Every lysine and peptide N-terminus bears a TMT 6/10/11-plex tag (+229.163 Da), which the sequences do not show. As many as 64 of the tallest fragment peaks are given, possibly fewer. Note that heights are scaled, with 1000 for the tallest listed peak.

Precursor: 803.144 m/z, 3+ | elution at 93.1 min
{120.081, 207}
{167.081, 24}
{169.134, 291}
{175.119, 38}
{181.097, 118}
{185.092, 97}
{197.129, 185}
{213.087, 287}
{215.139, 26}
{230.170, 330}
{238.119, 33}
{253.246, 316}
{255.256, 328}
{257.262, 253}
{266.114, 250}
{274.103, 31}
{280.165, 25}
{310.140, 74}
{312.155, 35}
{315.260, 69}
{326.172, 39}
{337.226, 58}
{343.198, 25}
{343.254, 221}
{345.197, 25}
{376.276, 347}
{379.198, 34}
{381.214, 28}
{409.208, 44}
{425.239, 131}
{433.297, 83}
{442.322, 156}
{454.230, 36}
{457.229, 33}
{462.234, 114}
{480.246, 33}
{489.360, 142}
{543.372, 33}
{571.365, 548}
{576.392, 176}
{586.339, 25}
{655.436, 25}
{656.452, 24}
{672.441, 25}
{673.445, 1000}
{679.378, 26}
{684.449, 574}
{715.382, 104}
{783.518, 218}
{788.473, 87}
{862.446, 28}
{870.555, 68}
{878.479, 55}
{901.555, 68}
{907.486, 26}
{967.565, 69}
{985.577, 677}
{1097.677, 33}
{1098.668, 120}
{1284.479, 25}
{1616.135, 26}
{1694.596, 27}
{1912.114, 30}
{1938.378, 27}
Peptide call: IVELVSDLPDPVLDPSIK [99%]
Mods: only the fixed ones
Calculated monoisotopic mass: 2406.4027 Da
Matched intensity: 72%
Taxon: Pisum sativum
Neutral mass: 2406.410 Da
Residues whose order the peaks leave open: P9-D10, P11-V12
Fragment assignments:
* 167.081 = int PS-H2O
* 169.134 = int PV-CO
* 185.092 = int PS
* 197.129 = int PV
* 213.087 = int PD
* 230.170 = whole tag
* 310.140 = int PDP
* 312.155 = int DPV
* 315.260 = a(1)
* 326.172 = int DLP
* 337.226 = y(4)++
* 343.254 = b(1)
* 376.276 = y(1)
* 409.208 = int PDPV
* 425.239 = int DPVL
* 442.322 = b(2)
* 489.360 = y(2)
* 543.372 = a(3)
* 571.365 = b(3)
* 576.392 = y(3)
* 655.436 = y(4)-H2O
* 656.452 = a(4)
* 673.445 = y(4)
* 684.449 = b(4)
* 783.518 = b(5)
* 788.473 = y(5)
* 870.555 = b(6)
* 901.555 = y(6)
* 967.565 = b(7)-H2O
* 985.577 = b(7)
* 1097.677 = y(8)
* 1098.668 = b(8)

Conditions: The sample analysed here came from Lathyrus oleraceus subsp. oleraceus. Recorded for this sample: material: seed protein isolate. Protein cleavage by trypsin. Data acquired on Q Exactive.